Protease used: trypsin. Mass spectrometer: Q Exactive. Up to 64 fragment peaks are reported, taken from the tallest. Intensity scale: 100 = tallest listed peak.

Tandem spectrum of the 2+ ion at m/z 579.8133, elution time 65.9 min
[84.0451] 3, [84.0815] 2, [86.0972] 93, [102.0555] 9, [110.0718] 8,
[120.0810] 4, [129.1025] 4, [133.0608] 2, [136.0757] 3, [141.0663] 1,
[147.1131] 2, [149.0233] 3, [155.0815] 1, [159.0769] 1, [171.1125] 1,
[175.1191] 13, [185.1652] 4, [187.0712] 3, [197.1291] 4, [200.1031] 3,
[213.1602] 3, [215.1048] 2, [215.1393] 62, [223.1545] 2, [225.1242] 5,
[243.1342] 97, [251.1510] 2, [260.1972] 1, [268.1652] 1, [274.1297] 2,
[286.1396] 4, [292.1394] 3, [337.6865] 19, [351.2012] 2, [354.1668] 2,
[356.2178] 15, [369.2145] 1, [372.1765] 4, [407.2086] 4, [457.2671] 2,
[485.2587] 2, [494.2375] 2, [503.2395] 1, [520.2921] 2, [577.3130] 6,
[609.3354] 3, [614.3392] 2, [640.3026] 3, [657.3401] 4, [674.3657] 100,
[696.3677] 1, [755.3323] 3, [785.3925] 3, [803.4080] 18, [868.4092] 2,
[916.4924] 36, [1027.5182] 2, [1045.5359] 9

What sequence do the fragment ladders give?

The precursor sits at m/z 579.8133 with charge 2+, so the neutral mass is 1157.612 Da.

y ladder, starting at 19.018 for water plus a proton, read from the C-terminus:
y1 175.1191: +156.1013 = R
y3 407.2086: +232.0895 = a mass that would fit M + T
y4 520.2921: +113.0835 = L/I
y5 577.3130: +57.0209 = G
y6 674.3657: +97.0527 = P
y7 803.4080: +129.0423 = E
y8 916.4924: +113.0844 = L/I
y9 1045.5359: +129.0435 = E
How far from the last y ion to MH+? 113.08 = L/I

b ions: N-terminus first, starting mass one proton (1.007):
b2 243.1342: +242.1269 = a mass that would fit E + L/I, or K + N
b3 356.2178: +113.0836 = L/I
b4 485.2587: +129.0409 = E

Combined: LELEPGL<232.0895>R. These steps give only the mass of each gap. Any L could be I.

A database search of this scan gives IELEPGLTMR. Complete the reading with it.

TM weighs 232.088, for the gap of 232.0895.
Whole peptide: calculated 1157.611 Da, measured 1157.612.

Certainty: almost certain
Fragment annotation: 84.0451 Imm-E-H2O, 86.0972 Imm-L/I, 102.0555 Imm-E, 155.0815 internal-PG, 171.1125 internal-GL, 175.1191 y1, 215.1393 a2, 225.1242 b2-H2O, 243.1342 b2, 268.1652 internal-PGL, 337.6865 y6++, 354.1668 internal-ELE-H2O, 356.2178 b3, 369.2145 internal-PGLT, 372.1765 internal-ELE, 407.2086 y3, 457.2671 a4, 485.2587 b4, 520.2921 y4, 577.3130 y5, 657.3401 y6-NH3, 674.3657 y6, 785.3925 y7-H2O, 803.4080 y7, 916.4924 y8, 1027.5182 y9-H2O, 1045.5359 y9